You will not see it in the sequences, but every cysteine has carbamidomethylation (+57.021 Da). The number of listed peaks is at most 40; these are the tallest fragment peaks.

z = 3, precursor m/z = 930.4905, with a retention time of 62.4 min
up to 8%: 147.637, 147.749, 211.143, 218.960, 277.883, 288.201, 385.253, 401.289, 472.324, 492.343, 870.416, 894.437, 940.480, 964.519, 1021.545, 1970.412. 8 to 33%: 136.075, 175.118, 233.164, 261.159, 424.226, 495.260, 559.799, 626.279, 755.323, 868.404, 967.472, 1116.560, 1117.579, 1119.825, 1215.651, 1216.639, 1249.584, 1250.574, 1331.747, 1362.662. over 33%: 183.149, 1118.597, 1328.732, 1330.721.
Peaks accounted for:
* 175.118 = y1 +R
* 288.201 = y2 +L
* 401.289 = y3 +I
* 472.324 = y4 +A
* 964.519 = y8
* 1021.545 = y9 +G
* 1118.597 = y10 +P
* 559.799 = y10++
* 1328.732 = y12 +PI
* 261.159 = b2 +LF
* 424.226 = b3 +Y
* 495.260 = b4 +A
* 894.437 = b9
* 1249.584 = b12 +PEE
* 1362.662 = b13 +L
* 233.164 = a2
* 183.149 = PI-CO internal
* 211.143 = PI internal
* 136.075 = Imm-Y
First choice: LFYAPTSGGPEELVPIPGNTNYAILR
Match probability: 99%
Modified residues: none
Molecular formula: C129H197N31O38
Calculated mass: 2788.4436 Da
Intensity explained: 65%
Bond coverage: 14 of 25
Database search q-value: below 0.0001
From protein: Collagen alpha-1(XII) chain (Col12a1, Q60847)
Location: 1878-1903
Organism: Mus musculus
Neutral mass: 2788.450 Da
Residues whose order the peaks leave open: L1-F2, P5-G9, P10-E12, P15-I16, N19-Y22

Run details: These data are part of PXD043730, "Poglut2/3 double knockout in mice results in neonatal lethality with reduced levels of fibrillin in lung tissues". The sample analysed here came from Mus musculus. Cleaved with trypsin. Recorded with HCD fragmentation (instrument: Q Exactive).